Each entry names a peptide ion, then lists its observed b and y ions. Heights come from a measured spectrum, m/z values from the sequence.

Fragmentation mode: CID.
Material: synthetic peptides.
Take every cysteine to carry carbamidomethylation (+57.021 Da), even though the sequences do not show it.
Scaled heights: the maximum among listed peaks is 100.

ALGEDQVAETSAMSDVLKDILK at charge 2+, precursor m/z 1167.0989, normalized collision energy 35
371.193;9.9% "b_4"
373.281;5.5% "y_3"
486.219;8.8% "b_5"
488.308;19.8% "y_4"
614.278;12.1% "b_6"
616.403;18.7% "y_5"
660.366;2.2% "y_12^2"
710.889;5.5% "y_13^2"
713.346;20.9% "b_7"
729.487;16.5% "y_6"
775.411;2.2% "y_14^2"
784.384;11.0% "b_8"
810.929;15.4% "y_15^2"
828.555;30.8% "y_7"
860.464;13.2% "y_16^2"
913.426;24.2% "b_9"
923.449;15.4% "b_18^2"
924.493;48.3% "y_17^2"
943.582;23.1% "y_8"
980.962;27.5% "b_19^2"
982.006;20.9% "y_18^2"
1014.474;20.9% "b_10"
1030.614;61.5% "y_9"
1037.504;26.4% "b_20^2"
1046.528;22.0% "y_19^2"
1075.038;52.7% "y_20^2"
1094.046;28.6% "b_21^2"
1101.506;29.7% "b_11"
1131.580;40.6% "y_21^2"
1172.543;11.0% "b_12"
1232.692;43.9% "y_11"
1303.583;22.0% "b_13"
1319.724;65.9% "y_12"
1390.615;12.1% "b_14"
1420.772;100.0% "y_13"
1505.642;8.8% "b_15"
1549.814;48.3% "y_14"
1604.711;14.3% "b_16"
1620.851;98.9% "y_15"
1717.795;9.9% "b_17"
1719.920;19.8% "y_16"
1847.978;2.2% "y_17"
1960.917;12.1% "b_19"
1963.005;2.2% "y_18"

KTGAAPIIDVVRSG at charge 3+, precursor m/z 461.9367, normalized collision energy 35
163.071;3.0% "y_2"
215.126;3.0% "b_5^2"
230.150;100.0% "b_2"
259.158;6.0% "y_5^2"
263.653;4.5% "b_6^2"
316.672;11.9% "y_6^2"
319.172;19.4% "y_3"
320.195;9.0% "b_7^2"
358.208;9.0% "b_4"
373.214;25.4% "y_7^2"
376.737;35.8% "b_8^2"
418.241;85.1% "y_4"
429.246;13.4% "b_5"
434.250;35.8% "b_9^2"
478.282;1.5% "y_9^2"
483.785;86.6% "b_10^2"
517.309;17.9% "y_5"
526.298;3.0% "b_6"
533.319;17.9% "b_11^2"
549.319;3.0% "y_11^2"
611.369;25.4% "b_12^2"
628.354;3.0% "y_13^2"
632.336;47.8% "y_6"
639.382;38.8% "b_7"
654.885;10.4% "b_13^2"
745.420;7.5% "y_7"
752.466;11.9% "b_8"
867.493;9.0% "b_9"

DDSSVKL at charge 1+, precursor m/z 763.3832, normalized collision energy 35
231.061;7.0% "b_2"
260.197;46.0% "y_2"
318.093;8.0% "b_3"
359.265;14.0% "y_3"
405.125;12.0% "b_4"
446.297;5.0% "y_4"
504.194;29.0% "b_5"
533.329;100.0% "y_5"
632.289;3.0% "b_6"
648.356;51.0% "y_6"

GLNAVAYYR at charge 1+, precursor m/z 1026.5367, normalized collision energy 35
338.182;17.5% "y_2"
356.193;66.3% "b_4"
455.261;36.3% "b_5"
501.246;48.8% "y_3"
526.298;55.0% "b_6"
572.283;65.0% "y_4"
671.351;81.2% "y_5"
689.362;75.0% "b_7"
742.388;100.0% "y_6"
852.425;26.2% "b_8"
856.431;37.5% "y_7"
969.515;7.5% "y_8"

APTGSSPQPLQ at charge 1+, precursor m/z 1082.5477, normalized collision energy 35
357.213;36.0% "y_3"
414.198;1.0% "b_5"
485.272;3.0% "y_4"
501.230;6.0% "b_6"
582.325;100.0% "y_5"
598.283;2.0% "b_7"
669.357;21.0% "y_6"
726.342;75.0% "b_8"
756.389;3.0% "y_7"
813.410;11.0% "y_8"
823.394;3.0% "b_9"
914.458;23.0% "y_9"
936.479;97.0% "b_10"
1011.511;12.0% "y_10"

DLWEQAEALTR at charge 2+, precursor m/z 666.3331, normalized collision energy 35
229.118;3.0% "b_2"
276.167;26.0% "y_2"
389.251;21.0% "y_3"
415.198;19.0% "b_3"
460.288;42.0% "y_4"
544.240;41.0% "b_4"
552.278;100.0% "y_9^2"
589.330;36.0% "y_5"
608.820;2.0% "y_10^2"
660.367;21.0% "y_6"
672.299;1.0% "b_5"
743.336;21.0% "b_6"
788.426;38.0% "y_7"
872.378;18.0% "b_7"
917.469;48.0% "y_8"
943.416;15.0% "b_8"
1056.500;24.0% "b_9"
1103.548;10.0% "y_9"
1157.547;7.0% "b_10"

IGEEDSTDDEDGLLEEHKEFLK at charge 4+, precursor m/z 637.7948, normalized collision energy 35
260.197;2.0% "y_2"
300.155;4.0% "b_3"
332.705;1.0% "y_5^2"
401.235;5.0% "y_6^2"
407.265;3.0% "y_3"
429.198;13.0% "b_4"
448.250;5.0% "y_11^3"
465.756;3.0% "y_7^2"
486.593;12.0% "y_12^3"
529.607;4.0% "y_13^3"
530.277;13.0% "y_8^2"
536.308;3.0% "y_4"
544.225;17.0% "b_5"
567.949;31.0% "y_14^3"
586.819;36.0% "y_9^2"
606.292;32.0% "y_15^3"
631.257;3.0% "b_6"
643.361;3.0% "y_10^2"
668.985;8.0% "y_17^3"
671.872;37.0% "y_11^2"
707.327;8.0% "y_18^3"
714.638;10.0% "b_19^3"
729.385;100.0% "y_12^2"
732.305;9.0% "b_7"
750.341;7.0% "y_19^3"
763.661;5.0% "b_20^3"
793.907;25.0% "y_13^2"
801.462;6.0% "y_6"
812.363;22.0% "y_21^3"
847.332;16.0% "b_8"
851.420;54.0% "y_14^2"
908.934;53.0% "y_15^2"
930.504;2.0% "y_7"
959.457;4.0% "y_16^2"
962.359;13.0% "b_9"
1002.973;2.0% "y_17^2"
1059.547;1.0% "y_8"
1060.487;4.0% "y_18^2"
1091.401;2.0% "b_10"
1125.008;2.0% "y_19^2"
1263.450;4.0% "b_12"

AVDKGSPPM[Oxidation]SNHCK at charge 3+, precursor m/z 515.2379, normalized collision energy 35
171.113;4.0% "b_2"
286.140;3.0% "b_3"
307.143;9.0% "y_2"
323.142;2.0% "y_5^2"
328.174;4.0% "b_7^2"
376.701;4.0% "b_8^2"
396.660;2.0% "y_6^2"
414.235;2.0% "b_4"
444.202;3.0% "y_3"
445.186;5.0% "y_7^2"
450.218;2.0% "b_9^2"
471.256;5.0% "b_5"
493.734;100.0% "b_10^2"
537.229;2.0% "y_9^2"
550.756;5.0% "b_11^2"
558.245;20.0% "y_4"
565.740;19.0% "y_10^2"
619.285;7.0% "b_12^2"
629.787;18.0% "y_11^2"
645.277;16.0% "y_5"
655.341;13.0% "b_7"
687.300;48.0% "y_12^2"
699.300;5.0% "b_13^2"
736.835;4.0% "y_13^2"
792.313;6.0% "y_6"
889.365;4.0% "y_7"
986.461;2.0% "b_10"